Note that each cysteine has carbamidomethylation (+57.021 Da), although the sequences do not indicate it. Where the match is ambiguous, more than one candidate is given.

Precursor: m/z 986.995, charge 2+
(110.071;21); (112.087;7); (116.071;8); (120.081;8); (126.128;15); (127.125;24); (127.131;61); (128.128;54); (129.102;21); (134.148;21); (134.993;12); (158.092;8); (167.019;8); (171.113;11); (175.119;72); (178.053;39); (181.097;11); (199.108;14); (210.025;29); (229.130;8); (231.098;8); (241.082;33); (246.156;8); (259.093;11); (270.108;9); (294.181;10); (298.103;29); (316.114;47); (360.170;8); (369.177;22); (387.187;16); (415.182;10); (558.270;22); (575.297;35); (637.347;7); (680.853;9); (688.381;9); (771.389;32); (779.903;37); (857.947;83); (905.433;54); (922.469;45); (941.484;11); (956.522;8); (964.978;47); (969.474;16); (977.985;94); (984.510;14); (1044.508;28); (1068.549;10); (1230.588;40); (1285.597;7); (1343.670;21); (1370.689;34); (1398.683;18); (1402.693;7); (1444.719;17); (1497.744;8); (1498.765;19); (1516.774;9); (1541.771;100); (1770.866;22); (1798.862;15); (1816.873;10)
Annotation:
* 175.119 = y1 +R
* 246.156 = y2 +A
* 575.297 = y5 +PTM
* 688.381 = y6 +I
* 905.433 = y8 +GC
* 680.853 = y11^2+ +LWR
* 779.903 = y13^2+ +PT
* 857.947 = y15^2+ +GV
* 922.469 = y16^2+ +E
* 259.093 = b2 +EE
* 316.114 = b3 +G
* 415.182 = b4 +V
* 1068.549 = b9
* 1285.597 = b11 +GC
* 1398.683 = b12 +I
* 1798.862 = b16
* 158.092 = y1-17
* 229.130 = y2-17
* 360.170 = y3-17
* 558.270 = y5-17
* 1044.508 = y9-17
* 1230.588 = y10-17
* 1343.670 = y11-17
* 1444.719 = y12-17
* 1541.771 = y13-17
* 771.389 = y13-17^2+
* 241.082 = b2-18
* 298.103 = b3-18
* 231.098 = a2
* 387.187 = a4
* 1370.689 = a12
* 1770.866 = a16
* 977.985 = parent-18^2+
* 171.113 = int. PT-28
* 181.097 = int. PT-18
* 199.108 = int. PT
* 112.087 = imm R-17
Candidates, best first:
1) EEGVPTLWRGCIPTMAR (confidence 99%)
Calculated mass: 1971.9659 Da | Share of listed intensity explained: 67% | Residues the ladder does not order: P5-T6, L7-R9, G10-C11, P13-M15

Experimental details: The study's record names Acyrthosiphon pisum and Mus musculus. Conditions of this sample: material: tissue membrane protein fraction (pooled TMT mix of six tissues); tmt channels: kidney, heart, brain, liver, brown adipose tissue, white adipose tissue (2 replicates each), tissue mixture; extract: SDC-ACE enriched de-palmitoylated peptides; method: TMTpro labelling, high pH RP fractionation, Orbitrap Exploris 480, HCD; fraction: high pH fraction 01. Proteins were subjected to digestion with trypsin. Fragmentation: HCD.